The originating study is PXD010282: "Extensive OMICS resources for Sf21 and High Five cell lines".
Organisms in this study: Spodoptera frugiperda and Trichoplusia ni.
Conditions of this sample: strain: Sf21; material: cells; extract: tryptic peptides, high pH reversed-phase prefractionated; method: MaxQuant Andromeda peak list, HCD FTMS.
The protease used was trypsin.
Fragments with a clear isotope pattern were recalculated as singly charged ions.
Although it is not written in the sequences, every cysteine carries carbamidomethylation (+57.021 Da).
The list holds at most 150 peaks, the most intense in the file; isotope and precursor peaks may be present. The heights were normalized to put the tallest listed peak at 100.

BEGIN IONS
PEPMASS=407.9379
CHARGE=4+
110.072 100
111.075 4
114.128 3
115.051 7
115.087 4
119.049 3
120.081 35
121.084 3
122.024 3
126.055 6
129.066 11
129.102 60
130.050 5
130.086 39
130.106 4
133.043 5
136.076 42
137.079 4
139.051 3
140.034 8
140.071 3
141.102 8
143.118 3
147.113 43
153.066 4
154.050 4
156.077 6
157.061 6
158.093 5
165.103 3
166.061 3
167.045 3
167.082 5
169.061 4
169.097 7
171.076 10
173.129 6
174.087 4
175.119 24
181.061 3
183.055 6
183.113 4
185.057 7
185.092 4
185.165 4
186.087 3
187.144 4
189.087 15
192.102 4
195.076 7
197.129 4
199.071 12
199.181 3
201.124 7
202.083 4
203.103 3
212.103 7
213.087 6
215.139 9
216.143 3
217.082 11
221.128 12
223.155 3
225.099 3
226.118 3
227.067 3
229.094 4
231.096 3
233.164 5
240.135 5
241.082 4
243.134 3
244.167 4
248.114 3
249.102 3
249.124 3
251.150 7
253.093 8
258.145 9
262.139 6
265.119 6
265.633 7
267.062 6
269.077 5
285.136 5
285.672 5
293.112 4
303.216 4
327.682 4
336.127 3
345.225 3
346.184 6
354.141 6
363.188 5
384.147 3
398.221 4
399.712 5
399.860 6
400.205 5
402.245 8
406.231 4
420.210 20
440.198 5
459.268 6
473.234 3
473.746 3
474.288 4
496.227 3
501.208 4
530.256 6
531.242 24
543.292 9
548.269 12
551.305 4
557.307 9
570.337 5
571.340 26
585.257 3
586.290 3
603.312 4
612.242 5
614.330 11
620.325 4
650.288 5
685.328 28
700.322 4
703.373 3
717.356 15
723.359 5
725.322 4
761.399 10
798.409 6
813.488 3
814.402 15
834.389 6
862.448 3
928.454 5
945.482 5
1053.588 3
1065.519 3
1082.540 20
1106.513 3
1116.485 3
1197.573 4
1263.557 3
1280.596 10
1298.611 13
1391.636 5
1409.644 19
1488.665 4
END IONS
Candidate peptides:
#1 NSETDHFLHQGSEK [high]
Mods: none
Theoretical neutral mass: 1627.7227 Da
Error: -0.1 ppm
Measured neutral mass: 1627.722 Da
Annotation: 110.07 is imm H | 129.10 is y1-H2O+ | 147.11 is y1+ | 130.09 is y1-NH3+ | 120.08 is imm F | 685.33 is y6+ | 531.24 is y5-NH3+ | 1082.54 is y9+ | 420.21 is y4+ | 1409.64 is y12-H2O+ | 189.09 is SE-CO internal | 1298.61 is y11+ | 199.07 is SE-H2O internal | 548.27 is y5+ | 217.08 is SE internal | 1280.60 is y11-H2O+ | 258.15 is y2-H2O+ | 253.09 is DH internal | 251.15 is LH internal | 185.06 is b2-NH3+ | 265.63 is y5-H2O++ | 798.41 is y7+ | 213.09 is ET-H2O internal | 399.86 is y10+++ | 354.14 is TDH internal | 530.26 is y5-H2O+ | 945.48 is y8+ | 399.71 is y7++ | 158.09 is QG-CO internal | 363.19 is y3+ | 928.45 is y8-NH3+ | 285.14 is HF internal | 174.09 is a2+ | 111.08 is imm H isotope | 398.22 is HFL internal | 1197.57 is y10+ | 202.08 is b2+ | 501.21 is TDHF internal | 130.11 is y1-H2O+ isotope | 1065.52 is y9-NH3+ | 121.08 is imm F isotope | 203.10 is ET-CO internal | 186.09 is QG internal | 231.10 is ET internal | 223.16 is LH-CO internal | 225.10 is DH-CO internal